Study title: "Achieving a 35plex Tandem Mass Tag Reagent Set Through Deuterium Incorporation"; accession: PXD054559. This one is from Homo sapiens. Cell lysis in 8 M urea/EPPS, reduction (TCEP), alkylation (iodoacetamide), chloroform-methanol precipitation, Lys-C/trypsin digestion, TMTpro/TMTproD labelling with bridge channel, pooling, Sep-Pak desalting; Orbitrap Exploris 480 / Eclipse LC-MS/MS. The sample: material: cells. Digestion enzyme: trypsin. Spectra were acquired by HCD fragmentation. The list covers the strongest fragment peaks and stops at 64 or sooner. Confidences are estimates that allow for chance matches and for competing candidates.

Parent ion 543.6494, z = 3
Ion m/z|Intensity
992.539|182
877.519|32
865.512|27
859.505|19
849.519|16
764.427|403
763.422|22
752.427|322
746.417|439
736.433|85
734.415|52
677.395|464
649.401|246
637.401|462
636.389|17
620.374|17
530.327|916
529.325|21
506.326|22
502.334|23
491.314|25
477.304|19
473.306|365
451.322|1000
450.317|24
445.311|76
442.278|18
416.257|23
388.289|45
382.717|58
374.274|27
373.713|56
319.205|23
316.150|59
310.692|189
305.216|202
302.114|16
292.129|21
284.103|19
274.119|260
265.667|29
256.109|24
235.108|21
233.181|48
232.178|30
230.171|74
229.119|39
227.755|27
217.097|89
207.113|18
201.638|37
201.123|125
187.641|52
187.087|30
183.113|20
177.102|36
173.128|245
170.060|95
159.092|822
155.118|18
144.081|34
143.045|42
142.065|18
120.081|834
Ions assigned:
120.081,imm. F
159.092,imm. W
173.128,internal SL-CO
183.113,internal SL-H2O
201.123,internal SL
207.113,internal FS-CO
217.097,internal FS-H2O
229.119,internal LD
235.108,internal FS
274.119,internal DW-CO
292.129,internal GFS
302.114,internal DW
305.216,intact tag
310.692,y2-NH3++
316.150,internal SLD
319.205,y2++
374.274,a1+
445.311,a2+
451.322,y1+
473.306,b2+
502.334,a3+
530.327,b3+
620.374,y2-NH3+
637.401,y2+
649.401,a4+
677.395,b4+
734.415,y3-H2O+
736.433,a5+
746.417,b5-H2O+
752.427,y3+
764.427,b5+
849.519,a6+
859.505,b6-H2O+
865.512,y4+
877.519,b6+
992.539,b7+
Sequences that fit:
1) (+304.21)-PAGFSLDWK(+304.21) (near certain)
Chemical formula: C65[13C]14H119N13[15N]4O19
Protein match: Sacsin (SACS, Q9NZJ4)
Protein positions: 2222-2230
Taxon: Homo sapiens
Observed mass: 1627.926 Da